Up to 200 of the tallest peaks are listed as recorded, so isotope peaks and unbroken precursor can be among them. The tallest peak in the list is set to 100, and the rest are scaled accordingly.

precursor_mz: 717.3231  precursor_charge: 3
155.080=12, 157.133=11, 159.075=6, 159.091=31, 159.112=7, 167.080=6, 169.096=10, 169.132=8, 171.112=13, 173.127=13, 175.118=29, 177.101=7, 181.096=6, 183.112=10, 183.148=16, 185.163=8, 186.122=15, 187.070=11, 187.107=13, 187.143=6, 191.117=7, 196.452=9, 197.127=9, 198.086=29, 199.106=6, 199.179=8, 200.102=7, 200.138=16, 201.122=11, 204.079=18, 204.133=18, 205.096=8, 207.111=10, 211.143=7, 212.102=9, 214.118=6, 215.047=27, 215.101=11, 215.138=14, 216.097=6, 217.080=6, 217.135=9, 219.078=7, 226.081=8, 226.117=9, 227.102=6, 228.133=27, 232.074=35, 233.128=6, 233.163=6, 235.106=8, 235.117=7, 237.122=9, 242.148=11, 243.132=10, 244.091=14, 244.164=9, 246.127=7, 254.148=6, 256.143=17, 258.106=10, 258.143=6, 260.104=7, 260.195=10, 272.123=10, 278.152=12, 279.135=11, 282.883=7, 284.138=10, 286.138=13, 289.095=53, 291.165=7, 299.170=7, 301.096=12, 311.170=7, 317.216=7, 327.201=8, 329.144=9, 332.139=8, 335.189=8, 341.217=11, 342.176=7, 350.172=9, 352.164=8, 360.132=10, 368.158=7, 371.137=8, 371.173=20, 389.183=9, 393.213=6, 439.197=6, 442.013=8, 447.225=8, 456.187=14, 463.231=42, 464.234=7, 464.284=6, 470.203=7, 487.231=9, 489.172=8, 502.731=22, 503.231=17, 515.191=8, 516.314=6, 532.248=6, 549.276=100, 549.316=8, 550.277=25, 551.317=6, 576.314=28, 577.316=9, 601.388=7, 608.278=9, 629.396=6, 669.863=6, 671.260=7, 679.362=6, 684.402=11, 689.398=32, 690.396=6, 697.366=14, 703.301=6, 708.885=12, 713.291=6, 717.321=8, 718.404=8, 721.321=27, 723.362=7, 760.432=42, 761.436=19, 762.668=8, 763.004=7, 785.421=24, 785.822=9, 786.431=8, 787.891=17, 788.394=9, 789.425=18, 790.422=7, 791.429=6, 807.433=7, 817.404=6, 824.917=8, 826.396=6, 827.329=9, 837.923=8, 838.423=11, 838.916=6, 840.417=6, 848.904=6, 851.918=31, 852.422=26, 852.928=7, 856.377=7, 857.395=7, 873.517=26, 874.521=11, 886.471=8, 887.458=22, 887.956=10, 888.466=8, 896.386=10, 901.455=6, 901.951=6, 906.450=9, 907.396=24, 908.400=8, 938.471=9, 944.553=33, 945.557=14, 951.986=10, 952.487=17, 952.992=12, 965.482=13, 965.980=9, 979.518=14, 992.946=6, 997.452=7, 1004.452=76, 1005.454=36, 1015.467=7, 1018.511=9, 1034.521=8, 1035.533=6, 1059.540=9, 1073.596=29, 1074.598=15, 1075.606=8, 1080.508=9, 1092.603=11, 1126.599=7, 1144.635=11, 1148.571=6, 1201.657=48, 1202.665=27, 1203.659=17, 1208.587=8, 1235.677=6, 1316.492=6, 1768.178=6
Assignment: QVVC(cam)PIC(cam)ASMPWGDPNYR
ID confidence: 0.98
Modified residues: carbamidomethylation on C4 and carbamidomethylation on C7
Calculated monoisotopic mass: 2148.9543 Da
Precursor error: -3.2 ppm
Share of listed intensity explained: 22%
Protein match: E3 ubiquitin-protein ligase RNF114 (RNF114, A0A671WF75)
Location: 169-186
Organism: Sparus aurata
Peak annotations: Imm-W at 159.091; y1 at 175.118; a2 at 200.138; b2 at 228.133; b3 at 327.201; y6-H2O^2+ at 352.164; int(C(cam)PI) at 371.173; int(PWGD) at 456.187; b4-NH3 at 470.203; b4 at 487.231; y8^2+ at 502.731; y8^2+ isotope at 503.231; y4-NH3 at 532.248; y4 at 549.276; y4 isotope at 550.277; b6-H2O at 679.362; b6 at 697.366; precursor^3+ at 717.321; y6 at 721.321; b7 at 857.395; y7 at 907.396; y7 isotope at 908.400; b9-H2O at 997.452; y8 at 1004.452; y8 isotope at 1005.454; b9 at 1015.467

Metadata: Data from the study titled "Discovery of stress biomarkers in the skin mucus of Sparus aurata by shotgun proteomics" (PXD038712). The sample derives from Sparus aurata. Sample conditions: material: skin mucus; treatment: hypoxia. Digestion protease: trypsin. Which instrument? Q Exactive.